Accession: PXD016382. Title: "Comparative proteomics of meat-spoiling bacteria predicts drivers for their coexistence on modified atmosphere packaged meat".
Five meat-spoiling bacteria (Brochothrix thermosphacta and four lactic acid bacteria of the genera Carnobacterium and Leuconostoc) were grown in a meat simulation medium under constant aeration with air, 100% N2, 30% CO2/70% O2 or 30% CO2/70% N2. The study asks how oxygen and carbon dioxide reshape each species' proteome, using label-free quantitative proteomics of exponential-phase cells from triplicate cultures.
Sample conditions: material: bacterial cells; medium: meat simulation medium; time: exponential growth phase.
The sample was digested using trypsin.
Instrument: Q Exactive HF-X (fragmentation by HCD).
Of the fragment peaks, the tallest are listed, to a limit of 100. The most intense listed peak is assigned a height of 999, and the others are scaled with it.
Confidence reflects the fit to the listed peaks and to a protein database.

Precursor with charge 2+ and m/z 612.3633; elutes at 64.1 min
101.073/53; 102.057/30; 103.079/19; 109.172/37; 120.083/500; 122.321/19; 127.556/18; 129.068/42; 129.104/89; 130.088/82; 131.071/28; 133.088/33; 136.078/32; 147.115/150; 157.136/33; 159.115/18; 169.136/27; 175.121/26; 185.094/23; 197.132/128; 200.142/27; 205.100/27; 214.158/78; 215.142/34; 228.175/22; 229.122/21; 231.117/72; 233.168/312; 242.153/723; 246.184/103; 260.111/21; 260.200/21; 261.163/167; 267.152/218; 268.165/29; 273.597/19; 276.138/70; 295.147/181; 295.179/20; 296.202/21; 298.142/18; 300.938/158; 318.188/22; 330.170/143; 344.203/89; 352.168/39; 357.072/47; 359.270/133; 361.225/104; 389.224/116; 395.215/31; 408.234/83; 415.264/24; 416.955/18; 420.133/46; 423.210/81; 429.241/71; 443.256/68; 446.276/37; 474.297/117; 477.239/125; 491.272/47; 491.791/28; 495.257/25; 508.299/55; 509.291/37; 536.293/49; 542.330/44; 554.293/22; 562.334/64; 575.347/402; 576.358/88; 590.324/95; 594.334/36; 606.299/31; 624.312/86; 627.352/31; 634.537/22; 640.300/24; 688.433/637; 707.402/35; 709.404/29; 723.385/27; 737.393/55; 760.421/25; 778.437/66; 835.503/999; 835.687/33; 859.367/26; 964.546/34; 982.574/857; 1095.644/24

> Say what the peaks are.
101.073 is a2 | 120.083 is immonium F | 129.068 is b2 | 129.104 is y1-18 | 130.088 is y1-17 | 147.115 is y1 | 197.132 is internal IT-18 | 214.158 is a3 | 215.142 is internal IT | 228.175 is y2-18 | 229.122 is internal DL | 233.168 is internal IF-28 | 242.153 is b3 | 246.184 is y2 | 261.163 is internal IF | 267.152 is internal FF-28 | 295.147 is internal FF | 330.170 is internal ITD | 359.270 is y3 | 361.225 is a4 | 389.224 is b4 | 408.234 is internal IFF | 429.241 is internal TDLV | 443.256 is internal ITDL | 474.297 is y4 | 477.239 is internal FITD | 491.791 is y8^2 | 508.299 is a5 | 536.293 is b5 | 575.347 is y5 | 688.433 is y6 | 835.503 is y7 | 982.574 is y8

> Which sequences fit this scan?
1) GAIFFITDLVK 0.99

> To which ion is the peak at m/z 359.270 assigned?
m/z 359.270, ion y3, the last 3 residues (LVK), charge 1+.